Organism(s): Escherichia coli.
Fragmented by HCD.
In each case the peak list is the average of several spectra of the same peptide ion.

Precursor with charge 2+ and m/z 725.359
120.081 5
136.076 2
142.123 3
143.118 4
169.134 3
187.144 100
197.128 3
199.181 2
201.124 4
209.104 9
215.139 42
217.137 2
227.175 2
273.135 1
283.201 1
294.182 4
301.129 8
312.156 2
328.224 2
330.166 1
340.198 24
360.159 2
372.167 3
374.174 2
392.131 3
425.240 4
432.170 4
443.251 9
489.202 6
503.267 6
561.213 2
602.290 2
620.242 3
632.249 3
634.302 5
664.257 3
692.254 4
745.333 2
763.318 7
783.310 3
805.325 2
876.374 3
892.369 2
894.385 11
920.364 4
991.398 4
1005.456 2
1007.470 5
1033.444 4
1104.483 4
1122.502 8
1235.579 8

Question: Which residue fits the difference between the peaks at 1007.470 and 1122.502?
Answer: It works out to 115.032, which fits aspartate (D) (residue mass 115.027).

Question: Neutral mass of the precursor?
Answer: Applying (m/z − 1.00728) × 2 yields 1448.703 Da.

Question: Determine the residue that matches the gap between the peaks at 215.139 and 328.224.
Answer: The residue matching the gap of 113.085 is leucine or isoleucine (L/I), residue mass 113.084.

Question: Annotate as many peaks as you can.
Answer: 340.198 -> y(3)+ +HAL, 634.302 -> y(5)+ +MY, 894.385 -> y(7)+ +ME, 1007.470 -> y(8)+ +I, 1122.502 -> y(9)+ +D, 1235.579 -> y(10)+ +I, 215.139 -> b(2)+ +TI, 328.224 -> b(3)+ +I, 443.251 -> b(4)+ +D, 745.333 -> y(6)-H2O+, 876.374 -> y(7)-H2O+, 1104.483 -> y(9)-H2O+, 197.128 -> b(2)-H2O+, 425.240 -> b(4)-H2O+, 187.144 -> a(2)+, 199.181 -> internal II-CO, 209.104 -> internal HA, 227.175 -> internal II, 273.135 -> internal YH-CO, 301.129 -> internal YH, 360.159 -> internal DIM, 372.167 -> internal YHA, 374.174 -> internal IME, 392.131 -> internal MEM, 432.170 -> internal MYH, 489.202 -> internal DIME, 561.213 -> internal EMYH, 136.076 -> imm(Y)

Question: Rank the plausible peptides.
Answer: TIIDIMEMYHAL, probability 99%